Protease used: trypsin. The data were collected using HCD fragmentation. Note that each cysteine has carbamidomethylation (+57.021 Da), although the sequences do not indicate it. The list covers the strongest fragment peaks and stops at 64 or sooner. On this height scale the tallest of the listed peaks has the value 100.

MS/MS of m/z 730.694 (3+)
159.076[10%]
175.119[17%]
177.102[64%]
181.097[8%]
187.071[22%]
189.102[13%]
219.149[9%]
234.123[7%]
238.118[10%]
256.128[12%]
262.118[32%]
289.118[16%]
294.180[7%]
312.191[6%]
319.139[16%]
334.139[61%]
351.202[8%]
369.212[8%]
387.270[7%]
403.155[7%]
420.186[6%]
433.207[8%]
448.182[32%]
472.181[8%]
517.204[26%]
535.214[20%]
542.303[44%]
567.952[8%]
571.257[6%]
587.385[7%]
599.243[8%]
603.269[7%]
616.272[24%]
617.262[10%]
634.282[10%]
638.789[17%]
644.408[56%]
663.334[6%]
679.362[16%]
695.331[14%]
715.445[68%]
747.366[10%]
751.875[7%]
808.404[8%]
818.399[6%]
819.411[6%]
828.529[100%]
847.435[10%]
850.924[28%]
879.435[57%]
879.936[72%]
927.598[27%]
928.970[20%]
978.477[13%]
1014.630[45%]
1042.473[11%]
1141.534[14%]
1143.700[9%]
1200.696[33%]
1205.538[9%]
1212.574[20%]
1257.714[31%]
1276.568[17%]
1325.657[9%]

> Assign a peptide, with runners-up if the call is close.
1) DAFVGPTLIAYSM[+15.9949]EHPGAAAR, 99%

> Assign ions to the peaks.
175.12: y1+; 542.30: y6+; 679.36: y7+; 808.40: y8+; 1042.47: y10+; 1205.54: y11+; 603.27: y11++; 1276.57: y12+; 638.79: y12++; 695.33: y13++; 751.88: y14++; 850.92: y16++; 879.44: y17++; 928.97: y18++; 187.07: b2+; 334.14: b3+; 433.21: b4+; 978.48: y10-CH4SO+; 1141.53: y11-CH4SO+; 1212.57: y12-CH4SO+; 1325.66: y13-CH4SO+; 663.33: y13-CH4SO++; 847.44: y17-CH4SO++; 159.08: a2+; 238.12: internal GPT-H2O; 256.13: internal GPT; 294.18: internal PTL-H2O; 312.19: internal PTL; 369.21: internal GPTL; 879.94: y17++ isotope

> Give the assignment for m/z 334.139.
At m/z 334.139 the ion is b3+, which denotes the first 3 residues (DAF), charge 1+.

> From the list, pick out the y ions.
y1, y6, y7, y8, y10, y11, y12, y13, y14, y16, y17 and y18.

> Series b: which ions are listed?
b2, b3 and b4.